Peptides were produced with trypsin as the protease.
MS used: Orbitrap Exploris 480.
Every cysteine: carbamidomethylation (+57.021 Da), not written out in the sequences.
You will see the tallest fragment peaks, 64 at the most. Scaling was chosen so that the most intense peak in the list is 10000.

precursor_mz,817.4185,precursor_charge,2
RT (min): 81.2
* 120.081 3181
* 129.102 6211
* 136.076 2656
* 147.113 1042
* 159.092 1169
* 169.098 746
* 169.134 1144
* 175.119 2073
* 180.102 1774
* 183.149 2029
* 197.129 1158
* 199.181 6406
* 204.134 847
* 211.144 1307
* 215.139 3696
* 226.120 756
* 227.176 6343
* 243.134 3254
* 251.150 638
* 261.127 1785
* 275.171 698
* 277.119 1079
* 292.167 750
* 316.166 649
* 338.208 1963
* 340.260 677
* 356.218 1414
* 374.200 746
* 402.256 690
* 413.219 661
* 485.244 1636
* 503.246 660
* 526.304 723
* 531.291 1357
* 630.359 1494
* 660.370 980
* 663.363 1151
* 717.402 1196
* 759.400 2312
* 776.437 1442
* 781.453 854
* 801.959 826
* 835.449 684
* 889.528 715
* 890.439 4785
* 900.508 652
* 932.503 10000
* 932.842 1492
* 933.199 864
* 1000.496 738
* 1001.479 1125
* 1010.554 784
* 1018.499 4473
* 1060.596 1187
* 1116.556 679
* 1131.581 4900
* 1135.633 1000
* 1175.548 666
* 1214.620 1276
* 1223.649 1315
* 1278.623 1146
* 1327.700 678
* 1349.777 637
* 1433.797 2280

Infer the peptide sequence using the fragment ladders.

Precursor: m/z 817.4185; charge: 2+; neutral mass: 1632.822 Da.

With water plus a proton (19.018) as the starting point, the y ladder from the C-terminus reads:
y1 175.119: +156.101 = R
y(n) 531.291: +356.172 = a gap that this step does not resolve
y(n) 630.359: +99.068 = V
y(n) 759.400: +129.041 = E
y(n) 890.439: +131.039 = M
y(n) 1018.499: +128.060 = Q
y(n) 1131.581: +113.082 = L/I
y(n) 1278.623: +147.042 = M(+15.99)
End of the y ladder to MH+: 355.21 = a gap that this step does not resolve

b ladder, read from the N-terminal end, beginning with a proton (1.007):
b2 243.134: +242.127 = perhaps E + L/I, or K + N (order unknown)
b3 356.218: +113.084 = L/I

The steps fix [gap 242.127]LM(+15.99)LQMEV[gap 356.172]R, where a mass stands for residues that they leave open. L is written for L/I.

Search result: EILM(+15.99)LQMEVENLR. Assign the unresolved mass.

242.127 Da is EI, whose residues add up to 242.127.
356.172 Da is ENL, whose residues add up to 356.170.
The whole peptide comes to 1632.822 Da, against 1632.822 measured.

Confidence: 0.99
Peak annotations: 175.119 (y1 +R) | 531.291 (y4 +ENL) | 630.359 (y5 +V) | 759.400 (y6 +E) | 890.439 (y7 +M) | 1018.499 (y8 +Q) | 1131.581 (y9 +L) | 1278.623 (y10 +M(+15.99)) | 243.134 (b2 +EI) | 356.218 (b3 +L) | 1000.496 (y8-H2O) | 1001.479 (y8-NH3) | 1214.620 (y10-CH4SO) | 1327.700 (y11-CH4SO) | 338.208 (b3-H2O) | 485.244 (b4-H2O) | 215.139 (a2)